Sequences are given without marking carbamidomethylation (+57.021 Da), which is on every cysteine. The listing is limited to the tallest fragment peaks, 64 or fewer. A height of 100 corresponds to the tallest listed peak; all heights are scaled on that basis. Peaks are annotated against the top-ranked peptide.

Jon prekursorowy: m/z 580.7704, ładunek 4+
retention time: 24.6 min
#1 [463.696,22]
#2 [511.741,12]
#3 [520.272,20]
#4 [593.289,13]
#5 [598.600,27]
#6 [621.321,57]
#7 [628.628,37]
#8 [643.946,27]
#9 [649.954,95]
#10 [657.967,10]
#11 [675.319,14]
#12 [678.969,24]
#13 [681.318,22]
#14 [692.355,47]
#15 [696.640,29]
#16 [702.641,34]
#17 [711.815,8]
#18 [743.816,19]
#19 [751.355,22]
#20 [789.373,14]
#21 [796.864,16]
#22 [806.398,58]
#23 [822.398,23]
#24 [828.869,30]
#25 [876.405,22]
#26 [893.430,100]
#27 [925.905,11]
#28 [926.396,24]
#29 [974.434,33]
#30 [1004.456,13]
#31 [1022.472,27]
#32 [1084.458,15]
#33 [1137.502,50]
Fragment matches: y4 = 520.272 | y5 +T = 621.321 | y6 +A = 692.355 | y7 +N = 806.398 | y8 +S = 893.430 | y9 +E = 1022.472 | y9++ = 511.741 | y10 +D = 1137.502 | y13++ +M[Oxidation]AM = 743.816 | y15++ +GI = 828.869 | y16+++ +H = 598.600 | y17++ +G = 925.905 | y18++ +P = 974.434 | y18+++ = 649.954 | y19+++ +S = 678.969 | y20+++ +A = 702.641 | y7-NH3 = 789.373 | y8-NH3 = 876.405 | y9-H2O = 1004.456 | y13-CH4SO++ = 711.815 | y15-CH4SO++ = 796.864
Matches:
  TIASPGHGIM[Oxidation]AMDESNATCGKR (80%)
  TIASPGHGIMAM[Oxidation]DESNATCGKR (15%)
Precursor neutral mass: 2319.052 Da

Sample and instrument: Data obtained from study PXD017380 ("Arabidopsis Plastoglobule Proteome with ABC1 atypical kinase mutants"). Organism: Arabidopsis thaliana. Conditions of this sample: strain: Col-0; time: 2.5 weeks growth; medium: soil, 16 hour photoperiod. Protease: trypsin. Note that the instrument was Q Exactive.